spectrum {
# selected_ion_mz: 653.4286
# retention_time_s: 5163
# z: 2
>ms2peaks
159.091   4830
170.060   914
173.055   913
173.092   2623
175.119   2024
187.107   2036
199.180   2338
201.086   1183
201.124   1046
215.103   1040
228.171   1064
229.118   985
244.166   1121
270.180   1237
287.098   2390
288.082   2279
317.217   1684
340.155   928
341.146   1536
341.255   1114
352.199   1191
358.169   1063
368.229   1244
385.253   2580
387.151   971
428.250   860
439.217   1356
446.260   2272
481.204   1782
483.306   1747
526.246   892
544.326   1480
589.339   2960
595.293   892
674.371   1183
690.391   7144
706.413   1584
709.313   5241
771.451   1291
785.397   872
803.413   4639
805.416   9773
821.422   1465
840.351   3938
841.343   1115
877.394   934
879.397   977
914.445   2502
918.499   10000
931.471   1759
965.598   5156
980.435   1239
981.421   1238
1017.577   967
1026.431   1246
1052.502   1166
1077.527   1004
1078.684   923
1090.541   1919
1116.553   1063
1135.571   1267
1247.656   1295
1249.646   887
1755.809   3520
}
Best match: VKLPPVLIADIK
ID confidence: very likely, 90%
Mods: none; Monoisotopic mass: 1304.8432 Da; Share of listed intensity explained: 10%; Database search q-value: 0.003; Protein: Peptidase M20 dimerisation domain-containing protein (g.20345, A0A1B6FBB2); Location: 15-26; Observed mass: 1304.843 Da; Residues whose order the peaks leave open: V1-K2, P4-I8, A9-K12
Assigned peaks: {"y9": 965.598, "y4": 446.260, "y9++": 483.306, "b3": 341.255, "b2": 228.171, "y10": 1078.684, "y4-H2O": 428.250}
Likely also present: LDVHEDMWQEEVEGLK [z=3] - b2 229.118, y3 317.217, y6 674.371, b6 709.313, y7 803.413, b7 840.351, y8 931.471, b8 1026.431

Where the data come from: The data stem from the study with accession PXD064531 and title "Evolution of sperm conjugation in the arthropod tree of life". Experimental condition: organism: Cuerna striata; material: spermatostyles (pooled from several males); extract: SDS-PAGE gel slice, in-gel tryptic digest; fraction: gel slice 3. Digestion protease: trypsin. MS instrument: Orbitrap Fusion Lumos.